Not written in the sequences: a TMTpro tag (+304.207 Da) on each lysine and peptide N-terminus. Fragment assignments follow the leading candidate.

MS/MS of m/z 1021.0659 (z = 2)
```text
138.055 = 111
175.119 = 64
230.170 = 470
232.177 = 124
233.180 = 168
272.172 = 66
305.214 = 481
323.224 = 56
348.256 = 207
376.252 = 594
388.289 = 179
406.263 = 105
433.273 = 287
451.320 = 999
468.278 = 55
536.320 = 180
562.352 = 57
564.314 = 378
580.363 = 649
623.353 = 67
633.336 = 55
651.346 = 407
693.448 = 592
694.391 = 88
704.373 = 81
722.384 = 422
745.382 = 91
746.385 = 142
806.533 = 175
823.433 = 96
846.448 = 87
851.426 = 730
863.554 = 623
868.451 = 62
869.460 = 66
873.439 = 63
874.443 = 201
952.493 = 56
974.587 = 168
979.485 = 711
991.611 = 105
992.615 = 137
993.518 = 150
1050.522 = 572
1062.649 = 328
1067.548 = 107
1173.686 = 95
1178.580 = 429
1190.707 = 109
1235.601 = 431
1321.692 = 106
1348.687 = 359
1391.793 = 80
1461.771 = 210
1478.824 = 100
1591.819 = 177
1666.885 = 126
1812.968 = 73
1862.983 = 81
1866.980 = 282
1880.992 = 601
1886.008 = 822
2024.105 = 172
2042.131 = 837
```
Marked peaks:
451.32,y1 +K
580.36,y2 +E
693.45,y3 +L
806.53,y4 +L
863.55,y5 +G
991.61,y6 +Q
1062.65,y7 +A
1190.71,y8 +Q
376.25,b1 +A
433.27,b2 +G
564.31,b3 +M
651.35,b4 +S
722.38,b5 +A
851.43,b6 +E
979.49,b7 +Q
1050.52,b8 +A
1178.58,b9 +Q
1235.60,b10 +G
1348.69,b11 +L
1461.77,b12 +L
562.35,y2-18
974.59,y6-17
1173.69,y8-17
633.34,b4-18
704.37,b5-18
348.26,a1
536.32,a3
623.35,a4
694.39,a5
823.43,a6
305.21,intact tag
Potential peptides:
* AGMSAEQAQGLLEK (prob. 0.99)
Elemental formula: C75[13C]14H151N19[15N]4O28S
Calculated monoisotopic mass: 2040.1171 Da
From protein: Glutathione S-transferase kappa 1 (GSTK1, Q9Y2Q3)
Measured neutral mass: 2040.117 Da

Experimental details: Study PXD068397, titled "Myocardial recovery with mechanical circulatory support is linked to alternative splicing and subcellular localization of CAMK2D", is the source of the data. The biological source of the sample is Homo sapiens. Proteins were digested with trypsin. The instrument used was Q Exactive HF-X. These are deconvoluted peaks, so an ion of higher charge, the precursor included, can appear at its 1+ m/z.